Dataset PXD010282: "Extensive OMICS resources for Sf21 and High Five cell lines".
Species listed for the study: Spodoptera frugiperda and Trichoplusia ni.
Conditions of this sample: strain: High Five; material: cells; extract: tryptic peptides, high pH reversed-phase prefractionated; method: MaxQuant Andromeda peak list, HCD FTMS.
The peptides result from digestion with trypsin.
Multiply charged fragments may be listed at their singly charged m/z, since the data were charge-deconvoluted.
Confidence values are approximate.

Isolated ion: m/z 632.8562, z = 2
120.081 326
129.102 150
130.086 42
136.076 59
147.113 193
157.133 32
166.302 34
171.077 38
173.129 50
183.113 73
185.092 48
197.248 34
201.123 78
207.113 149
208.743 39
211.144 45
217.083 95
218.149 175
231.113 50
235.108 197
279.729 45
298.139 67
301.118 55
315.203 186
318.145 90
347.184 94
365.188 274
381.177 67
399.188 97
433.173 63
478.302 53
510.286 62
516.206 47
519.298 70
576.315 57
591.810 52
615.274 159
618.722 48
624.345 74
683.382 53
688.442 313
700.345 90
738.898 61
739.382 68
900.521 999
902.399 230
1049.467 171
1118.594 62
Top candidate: LNHPDPILFAK
Confidence: almost certain, 99%
Modifications: none | Calculated mass: 1263.6976 Da | Precursor mass error: +0.2 ppm | Bonds covered: 7 of 10 | Neutral mass: 1263.698 Da | Residues whose order the peaks leave open: P4-D5, P6-I7, L8-F9
Marked peaks: {"120.08": "immonium F", "129.10": "y1-H2O", "130.09": "y1-NH3", "147.11": "y1", "201.12": "y2-NH3", "211.14": "int. PI", "218.15": "y2", "347.18": "b3-H2O", "365.19": "b3", "478.30": "y4", "510.29": "y9-H2O(2+)", "519.30": "y9(2+)", "576.32": "y10(2+)", "624.35": "p-NH3(2+)", "688.44": "y6", "900.52": "y8", "1118.59": "b10"}